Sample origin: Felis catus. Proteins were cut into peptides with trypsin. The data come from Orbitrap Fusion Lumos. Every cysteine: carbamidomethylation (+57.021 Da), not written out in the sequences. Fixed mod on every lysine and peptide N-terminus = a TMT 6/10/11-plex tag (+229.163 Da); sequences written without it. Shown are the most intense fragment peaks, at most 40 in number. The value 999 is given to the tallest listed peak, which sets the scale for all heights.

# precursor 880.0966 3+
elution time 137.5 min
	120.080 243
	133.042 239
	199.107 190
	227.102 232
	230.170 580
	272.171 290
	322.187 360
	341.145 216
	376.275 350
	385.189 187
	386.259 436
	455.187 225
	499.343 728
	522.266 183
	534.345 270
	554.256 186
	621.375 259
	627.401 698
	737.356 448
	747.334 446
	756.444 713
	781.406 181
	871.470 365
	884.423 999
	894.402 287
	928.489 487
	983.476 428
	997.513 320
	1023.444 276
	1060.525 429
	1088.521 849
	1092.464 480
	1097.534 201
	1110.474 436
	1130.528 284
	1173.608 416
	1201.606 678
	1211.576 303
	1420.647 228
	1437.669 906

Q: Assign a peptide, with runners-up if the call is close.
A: GVLQEN[+0.9840]GCLPENNVFSQAEFR - confident

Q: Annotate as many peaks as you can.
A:
ion	m/z
Imm-F	120.080
Imm-C(cam)	133.042
internal-PE-CO	199.107
internal-PE	227.102
intact tag	230.170
y2	322.187
internal-PEN	341.145
b2	386.259
internal-PENN	455.187
b3	499.343
y4	522.266
internal-PENNV	554.256
b4	627.401
y6	737.356
b5	756.444
b6	871.470
y7	884.423
b7	928.489
a8	1060.525
b8	1088.521
y9	1097.534
a9	1173.608
b9	1201.606
y10	1211.576
y12-NH3	1420.647
y12	1437.669

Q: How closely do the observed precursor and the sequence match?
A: The calculated value is m/z 880.0971, and the resulting error is -0.6 ppm.

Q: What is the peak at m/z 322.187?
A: The ion y2 gives the peak at m/z 322.187; it corresponds to the last 2 residues (FR), charge 1+.

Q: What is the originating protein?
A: PROP1-like PPR domain-containing protein (LRPPRC, A0ABI7XU63), residues 493 to 513.